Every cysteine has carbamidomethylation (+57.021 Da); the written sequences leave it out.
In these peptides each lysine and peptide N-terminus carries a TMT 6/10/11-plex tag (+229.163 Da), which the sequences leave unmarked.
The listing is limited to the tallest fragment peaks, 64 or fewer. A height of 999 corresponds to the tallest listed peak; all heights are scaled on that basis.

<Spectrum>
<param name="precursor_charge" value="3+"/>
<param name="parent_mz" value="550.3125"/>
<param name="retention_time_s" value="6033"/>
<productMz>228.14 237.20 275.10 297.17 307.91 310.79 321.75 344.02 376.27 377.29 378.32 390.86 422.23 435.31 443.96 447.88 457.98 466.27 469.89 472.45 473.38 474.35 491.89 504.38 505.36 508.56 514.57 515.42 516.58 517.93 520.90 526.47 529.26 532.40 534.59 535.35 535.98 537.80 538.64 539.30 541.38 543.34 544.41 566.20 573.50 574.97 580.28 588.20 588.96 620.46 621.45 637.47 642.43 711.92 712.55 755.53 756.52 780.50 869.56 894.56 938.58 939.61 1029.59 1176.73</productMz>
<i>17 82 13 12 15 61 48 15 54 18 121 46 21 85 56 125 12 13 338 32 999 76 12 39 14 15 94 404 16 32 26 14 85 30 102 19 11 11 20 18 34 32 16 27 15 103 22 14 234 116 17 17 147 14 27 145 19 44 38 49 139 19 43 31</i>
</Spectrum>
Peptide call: AQNVINCFPK, 99%
Modifications: only the fixed ones
Formula: C68[13C]8H123N17[15N]2O19S
Share of listed intensity explained: 67%
Cleavages seen: 7 of 9
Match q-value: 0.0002
Source protein: PAX3- and PAX7-binding protein 1 (PAXBP1, Q9Y5B6)
Location: 825-834
Taxon: Homo sapiens
Neutral mass: 1647.916 Da
Annotation: {"y(1)": 376.27, "y(2)": 473.38, "y(2) 2+": 237.20, "y(3)": 620.46, "y(3) 2+": 310.79, "y(4)": 780.50, "y(4) 2+": 390.86, "y(5)": 894.56, "y(5) 2+": 447.88, "y(6) 2+": 504.38, "b(3)": 543.34, "b(4)": 642.43, "b(4) 2+": 321.75, "b(5)": 755.53, "b(5) 2+": 378.32, "b(6)": 869.56, "b(6) 2+": 435.31, "b(7)": 1029.59, "b(8)": 1176.73, "b(8) 2+": 588.96, "a(3) or b(7) 2+": 515.42, "y(1) isotope": 377.29, "y(2) isotope": 474.35, "y(3) isotope": 621.45, "b(5) isotope": 756.52}

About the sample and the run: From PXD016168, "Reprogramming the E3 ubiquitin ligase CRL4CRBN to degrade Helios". In terms of species, the sample is from Homo sapiens. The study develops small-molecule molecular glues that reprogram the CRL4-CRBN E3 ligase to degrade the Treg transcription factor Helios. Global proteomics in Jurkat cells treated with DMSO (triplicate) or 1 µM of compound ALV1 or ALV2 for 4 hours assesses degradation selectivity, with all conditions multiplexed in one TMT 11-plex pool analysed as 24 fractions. Digestion protease: trypsin. Fragmentation by CID; spectra measured on Orbitrap Fusion Lumos. Fragments were measured at unit resolution, so match them within 0.5 m/z.